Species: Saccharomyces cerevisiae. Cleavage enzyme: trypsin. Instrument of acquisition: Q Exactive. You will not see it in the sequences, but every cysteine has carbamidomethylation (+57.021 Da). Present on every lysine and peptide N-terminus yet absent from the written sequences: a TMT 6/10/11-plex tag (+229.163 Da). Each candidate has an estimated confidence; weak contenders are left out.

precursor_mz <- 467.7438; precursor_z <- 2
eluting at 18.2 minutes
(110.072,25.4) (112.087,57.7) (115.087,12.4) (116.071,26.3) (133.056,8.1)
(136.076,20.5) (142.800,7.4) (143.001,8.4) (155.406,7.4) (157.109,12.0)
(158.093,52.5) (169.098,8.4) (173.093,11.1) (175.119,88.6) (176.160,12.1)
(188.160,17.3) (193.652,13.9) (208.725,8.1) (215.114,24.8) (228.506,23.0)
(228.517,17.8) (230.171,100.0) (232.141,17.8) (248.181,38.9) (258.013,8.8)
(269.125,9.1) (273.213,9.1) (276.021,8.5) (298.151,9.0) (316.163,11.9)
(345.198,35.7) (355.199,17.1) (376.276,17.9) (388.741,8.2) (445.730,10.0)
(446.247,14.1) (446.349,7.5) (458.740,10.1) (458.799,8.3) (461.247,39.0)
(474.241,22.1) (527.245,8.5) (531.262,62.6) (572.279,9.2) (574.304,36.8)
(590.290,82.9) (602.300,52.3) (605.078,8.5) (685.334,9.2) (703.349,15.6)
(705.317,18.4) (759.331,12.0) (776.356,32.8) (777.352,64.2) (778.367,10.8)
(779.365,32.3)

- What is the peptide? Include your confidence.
  DEGATGR (0.99)

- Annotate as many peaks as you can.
  imm R-NH3 (112.087), y1-H2O (157.109), y1-NH3 (158.093), AT internal (173.093), y1 (175.119), y2-NH3 (215.114), whole tag (230.171), y2 (232.141), y3-NH3 (316.163), b1 (345.198), a2 (446.247), p-H2O²⁺ (458.740), y5 (461.247), b2 (474.241), b3 (531.262), y6-H2O (572.279), a4 (574.304), y6 (590.290), b4 (602.300), b5-H2O (685.334), b5 (703.349)

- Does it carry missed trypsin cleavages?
  None present.

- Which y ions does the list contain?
  y1, y2, y5 and y6.

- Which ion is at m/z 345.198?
  The signal at m/z 345.198 corresponds to b1, namely the first residue (D), charge 1+.

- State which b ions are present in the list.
  b1, b2, b3, b4 and b5.